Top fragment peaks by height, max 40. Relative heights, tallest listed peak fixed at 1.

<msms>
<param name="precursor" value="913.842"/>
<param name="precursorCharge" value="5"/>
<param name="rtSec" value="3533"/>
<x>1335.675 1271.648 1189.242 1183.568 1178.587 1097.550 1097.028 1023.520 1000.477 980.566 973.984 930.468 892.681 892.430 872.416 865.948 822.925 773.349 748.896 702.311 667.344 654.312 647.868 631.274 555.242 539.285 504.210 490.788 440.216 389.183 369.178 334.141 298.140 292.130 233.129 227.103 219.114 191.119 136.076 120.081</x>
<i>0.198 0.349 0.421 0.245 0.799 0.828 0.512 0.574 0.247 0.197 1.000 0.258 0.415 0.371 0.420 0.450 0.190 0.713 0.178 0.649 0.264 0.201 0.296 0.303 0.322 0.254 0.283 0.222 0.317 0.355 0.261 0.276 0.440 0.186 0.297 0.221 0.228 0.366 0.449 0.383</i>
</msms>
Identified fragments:
  980.566 y(8)
  490.788 y(8)++
  647.868 y(11)++
  748.896 y(13)++
  865.948 y(15)++
  930.468 y(16)++
  973.984 y(17)++
  1023.520 y(18)++
  1178.587 y(20)++
  1271.648 y(22)++
  1335.675 y(23)++
  1189.242 y(30)+++
  219.114 b(2)
  334.141 b(3)
  631.274 b(6)
  702.311 b(7)
  773.349 b(8)
  872.416 b(9)
  1000.477 b(10)
  191.119 a(2)
  227.103 internal PE
  292.130 internal YQ
  298.140 internal PEA
  369.178 internal PEAA
  389.183 internal QPY
  440.216 internal PEAAA
  504.210 internal PYQD
  539.285 internal PEAAAV
  120.081 immonium F
  136.076 immonium Y
Match: AFDPEAAAVQPYQDQTYQSVYFVSESFSDAKDKLRSYASR, probability 90%
Mods: none
Elemental formula: C204H298N52O68
Protein match: Tyrosine 3-monooxygenase (TH, P07101)
Position in protein: 442-481
Residues the ladder does not order: A1-F2, P4-A6, P11-Y17, S19-V20, Y21-F22, S26-F27, S28-D29, A30-D32, K33-R40

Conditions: Source species: Homo sapiens. The digesting enzyme was trypsin. The data were collected using HCD fragmentation.